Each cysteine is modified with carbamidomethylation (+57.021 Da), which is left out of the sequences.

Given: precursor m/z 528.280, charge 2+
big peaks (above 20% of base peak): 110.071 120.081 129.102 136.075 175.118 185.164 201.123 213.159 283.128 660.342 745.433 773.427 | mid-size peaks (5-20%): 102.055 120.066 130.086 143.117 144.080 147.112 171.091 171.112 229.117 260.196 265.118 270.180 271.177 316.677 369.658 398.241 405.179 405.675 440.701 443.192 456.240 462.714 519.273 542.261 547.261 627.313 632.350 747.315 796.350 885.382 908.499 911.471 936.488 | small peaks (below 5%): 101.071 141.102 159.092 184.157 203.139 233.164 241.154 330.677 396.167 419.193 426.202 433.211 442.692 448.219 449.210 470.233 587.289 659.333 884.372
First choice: FRENLIYT
Probability correct: 98%
Modified residues: none
Elemental formula: C49H74N12O14
Monoisotopic mass: 1054.5447 Da
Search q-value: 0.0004
From protein: Unconventional myosin-Ic (MYO1C, O00159)
Position in protein: 71-78
Protein's organism: Homo sapiens
Specificity: one end was not made by the enzyme
Ion assignments: 136.08 = imm. Y; 773.43 = b6; 660.34 = b5; 745.43 = a6; 283.13 = y2; 120.08 = imm. F; 265.12 = y2-H2O; 632.35 = a5; 120.07 = y1; 102.06 = y1-H2O; 547.26 = b4; 519.27 = parent-H2O++; 936.49 = b7; 908.50 = a7; 330.68 = b5++

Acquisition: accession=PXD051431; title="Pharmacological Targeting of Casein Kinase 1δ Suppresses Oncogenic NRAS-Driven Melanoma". Derived from Homo sapiens. The study asks how oncogenic NRAS Q61 mutants are stabilised in melanoma and identifies CK1δ and the deubiquitinase USP46 as regulators. Tandem affinity purification coupled to mass spectrometry was used to find interactors of FLAG-S-tagged NRAS Q61R and USP46, compared with an empty vector control, in melanoma cells. Recorded for this sample: material: cells; treatment: bait: FLAG-S-USP46; extract: tandem affinity purification (anti-FLAG then S-protein). Digestion protease: trypsin. The instrument was Q Exactive, and the fragmentation method was HCD.